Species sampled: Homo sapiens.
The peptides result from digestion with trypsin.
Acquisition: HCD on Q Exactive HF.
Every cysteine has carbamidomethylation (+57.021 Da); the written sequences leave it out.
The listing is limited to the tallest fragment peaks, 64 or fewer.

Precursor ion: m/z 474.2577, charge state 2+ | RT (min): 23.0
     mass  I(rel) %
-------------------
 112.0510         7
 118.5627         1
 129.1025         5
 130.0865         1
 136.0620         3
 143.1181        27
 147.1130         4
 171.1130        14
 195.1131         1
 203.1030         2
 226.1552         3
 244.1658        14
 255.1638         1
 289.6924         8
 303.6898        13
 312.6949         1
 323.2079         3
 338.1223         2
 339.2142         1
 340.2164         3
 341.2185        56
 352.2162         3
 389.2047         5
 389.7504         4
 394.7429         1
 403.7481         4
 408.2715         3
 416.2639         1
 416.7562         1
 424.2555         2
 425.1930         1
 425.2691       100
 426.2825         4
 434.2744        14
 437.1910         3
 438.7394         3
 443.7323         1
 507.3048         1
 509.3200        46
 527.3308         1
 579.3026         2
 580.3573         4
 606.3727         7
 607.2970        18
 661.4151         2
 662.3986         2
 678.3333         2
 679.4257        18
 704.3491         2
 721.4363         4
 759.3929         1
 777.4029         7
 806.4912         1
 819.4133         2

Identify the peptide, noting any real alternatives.
AVVRT(ph)PPK
Probability correct: 99%
Next best: none in contention

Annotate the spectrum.
y1 (147.1130) | y2 (244.1658) | y3 (341.2185) | y5 (678.3333) | y6 (777.4029) | y6^2 (389.2047) | y7^2 (438.7394) | b2 (171.1130) | b4 (426.2825) | b5 (607.2970) | b6 (704.3491) | y1-H2O (129.1025) | y1-NH3 (130.0865) | y2-H2O (226.1552) | y3-H2O (323.2079) | y4-H3PO4 (424.2555) | y5-H3PO4 (580.3573) | y6-H3PO4 (679.4257) | y6-H2O (759.3929) | y6-H3PO4^2 (340.2164) | y7-H3PO4^2 (389.7504) | b4-H2O (408.2715) | b5-H3PO4 (509.3200) | b5-H3PO4^2 (255.1638) | b6-H3PO4 (606.3727) | b6-H3PO4^2 (303.6898) | b7-H3PO4^2 (352.2162) | a2 (143.1181) | a5 (579.3026) | p-H3PO4^2 (425.2691) | int. PP (195.1131) | int. RT(ph) (338.1223) | int. VRT(ph) (437.1910)

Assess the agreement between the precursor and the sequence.
theoretical_mz=474.2573; error=+0.8 ppm.

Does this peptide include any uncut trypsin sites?
The number of missed sites is 1: after R4.